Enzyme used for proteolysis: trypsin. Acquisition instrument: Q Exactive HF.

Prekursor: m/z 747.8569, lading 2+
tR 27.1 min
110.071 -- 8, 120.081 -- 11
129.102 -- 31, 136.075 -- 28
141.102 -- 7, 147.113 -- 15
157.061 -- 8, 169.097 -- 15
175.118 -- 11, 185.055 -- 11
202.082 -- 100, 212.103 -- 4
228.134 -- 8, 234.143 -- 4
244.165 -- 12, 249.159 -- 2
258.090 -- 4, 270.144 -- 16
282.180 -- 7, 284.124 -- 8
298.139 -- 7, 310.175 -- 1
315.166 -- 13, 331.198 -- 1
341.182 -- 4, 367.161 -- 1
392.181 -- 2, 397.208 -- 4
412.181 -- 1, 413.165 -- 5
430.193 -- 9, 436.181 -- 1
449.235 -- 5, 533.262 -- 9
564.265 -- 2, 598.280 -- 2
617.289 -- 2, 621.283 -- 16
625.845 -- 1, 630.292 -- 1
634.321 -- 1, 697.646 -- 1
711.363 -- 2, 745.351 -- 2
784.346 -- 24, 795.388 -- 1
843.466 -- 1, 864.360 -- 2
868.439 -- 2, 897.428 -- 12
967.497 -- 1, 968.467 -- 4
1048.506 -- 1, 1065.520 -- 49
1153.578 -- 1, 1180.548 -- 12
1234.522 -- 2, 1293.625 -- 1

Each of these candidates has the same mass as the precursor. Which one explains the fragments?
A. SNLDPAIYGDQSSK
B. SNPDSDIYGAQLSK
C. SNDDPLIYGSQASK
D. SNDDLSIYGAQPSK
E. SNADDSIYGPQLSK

A, SNLDPAIYGDQSSK. Count the b and y ions that match: 17 for A, 4 for B, 4 for C, 6 for D and 4 for E.

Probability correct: 0.99
Labelled peaks:
129.10	y1-18
136.08	imm Y
141.10	int(PA-28)
147.11	y1
169.10	int(PA)
185.06	b2-17
202.08	b2
228.13	int(NL)
234.14	y2
282.18	int(PAI)
284.12	int(DPA)
298.14	b3-17
315.17	b3
397.21	int(LDPA)
412.18	b4-18
413.17	b4-17
430.19	b4
449.24	y4
533.26	y10(2+)
564.27	y5
598.28	b6
617.29	int(PAIYGD)
621.28	y6
711.36	b7
784.35	y7
897.43	y8
968.47	y9
1065.52	y10
1180.55	y11
1293.63	y12